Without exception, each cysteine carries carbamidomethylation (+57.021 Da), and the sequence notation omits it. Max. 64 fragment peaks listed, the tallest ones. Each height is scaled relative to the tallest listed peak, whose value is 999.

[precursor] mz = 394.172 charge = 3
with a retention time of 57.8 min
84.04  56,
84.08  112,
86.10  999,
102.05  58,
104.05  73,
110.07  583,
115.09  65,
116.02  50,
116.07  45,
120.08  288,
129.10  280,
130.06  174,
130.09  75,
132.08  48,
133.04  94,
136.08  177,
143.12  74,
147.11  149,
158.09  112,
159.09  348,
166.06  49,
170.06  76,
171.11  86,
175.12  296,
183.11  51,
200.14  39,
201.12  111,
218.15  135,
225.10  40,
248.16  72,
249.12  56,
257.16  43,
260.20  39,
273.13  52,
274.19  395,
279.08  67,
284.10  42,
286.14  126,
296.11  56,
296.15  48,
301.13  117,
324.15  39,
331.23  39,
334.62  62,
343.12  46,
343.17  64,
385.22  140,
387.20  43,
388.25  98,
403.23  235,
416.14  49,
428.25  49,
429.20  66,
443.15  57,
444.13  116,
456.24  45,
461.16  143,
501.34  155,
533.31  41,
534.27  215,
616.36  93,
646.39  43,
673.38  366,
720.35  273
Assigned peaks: {"175.12": "y1 +R", "274.19": "y2 +V", "403.23": "y3 +E", "534.27": "y4 +M", "720.35": "y5 +W", "429.20": "y6++ +H", "461.16": "b3 +CYH", "158.09": "y1-NH3", "257.16": "y2-NH3", "385.22": "y3-H2O", "443.15": "b3-H2O", "133.04": "a1", "296.11": "a2", "84.04": "immonium E-H2O", "102.05": "immonium E", "104.05": "immonium M", "110.07": "immonium H", "136.08": "immonium Y", "159.09": "immonium W"}
Ranking:
* CYHWMEVR (0.99)
Modifications: only the fixed ones; Molecular formula: C52H73N15O13S2; Explained intensity: 41%; Bonds covered: 6 of 7; Observed mass: 1179.494 Da
Further peaks fit a co-eluting peptide: IGDLGIAK [z=2] - y1 147.11, b2 171.11, y2 218.15, b3 286.14, y3 331.23, y4 388.25, b5 456.24, y5 501.34, y6 616.36, y7 673.38

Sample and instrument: The sample material stems from Mytilus edulis. Sample details: material: digestive gland mitochondria; extract: phosphoprotein enrichment; treatment: hypoxia-reoxygenation (10 min anoxia, 15 min reoxygenation). Proteins were digested with trypsin. Acquired on Q Exactive.